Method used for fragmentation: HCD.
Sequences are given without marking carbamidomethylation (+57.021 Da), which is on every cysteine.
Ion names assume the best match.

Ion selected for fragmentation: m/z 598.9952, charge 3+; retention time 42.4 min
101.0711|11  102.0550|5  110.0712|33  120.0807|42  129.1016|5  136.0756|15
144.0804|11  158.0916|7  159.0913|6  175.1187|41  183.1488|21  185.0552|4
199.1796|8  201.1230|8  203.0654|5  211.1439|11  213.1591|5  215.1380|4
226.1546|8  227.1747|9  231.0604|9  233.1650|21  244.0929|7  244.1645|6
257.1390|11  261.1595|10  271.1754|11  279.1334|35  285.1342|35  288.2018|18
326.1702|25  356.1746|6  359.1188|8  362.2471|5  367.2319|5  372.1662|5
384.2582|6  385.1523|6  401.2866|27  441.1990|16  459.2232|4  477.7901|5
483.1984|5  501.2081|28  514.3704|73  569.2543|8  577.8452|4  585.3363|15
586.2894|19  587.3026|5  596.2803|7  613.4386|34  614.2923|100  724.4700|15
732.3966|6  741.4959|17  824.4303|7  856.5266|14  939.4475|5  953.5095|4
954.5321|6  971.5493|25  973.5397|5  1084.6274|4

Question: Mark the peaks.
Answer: 175.1187 [y1], 288.2018 [y2], 401.2866 [y3], 514.3704 [y4], 613.4386 [y5], 741.4959 [y6], 856.5266 [y7], 971.5493 [y8], 1084.6274 [y9], 285.1342 [b2], 372.1662 [b3], 501.2081 [b4], 614.2923 [b5], 356.1746 [b6^2], 824.4303 [b7], 939.4475 [b8], 158.0916 [y1-17], 271.1754 [y2-17], 384.2582 [y3-17], 724.4700 [y6-17], 954.5321 [y8-17], 483.1984 [b4-18], 596.2803 [b5-18], 257.1390 [a2], 183.1488 [int. LP-28], 199.1796 [int. IL-28], 203.0654 [int. DD-28], 211.1439 [int. LP], 213.1591 [int. VI], 227.1747 [int. IL], 231.0604 [int. DD], 244.0929 [int. DQ], 326.1702 [int. PLD], 359.1188 [int. DDQ], 441.1990 [int. PLDD], 569.2543 [int. PLDDQ], 101.0711 [Imm-Q], 102.0550 [Imm-E], 110.0712 [Imm-H], 120.0807 [Imm-F]

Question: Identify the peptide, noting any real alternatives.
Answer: HFSELPLDDQVILLR (confidence 0.99)

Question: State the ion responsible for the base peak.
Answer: The ion b5 gives the peak at m/z 614.2923; it corresponds to the first 5 residues (HFSEL), charge 1+.

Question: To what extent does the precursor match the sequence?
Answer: The calculated m/z equals 598.9965; accordingly, the error equals -2.1 ppm.

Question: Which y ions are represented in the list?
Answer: y1, y2, y3, y4, y5, y6, y7, y8 and y9.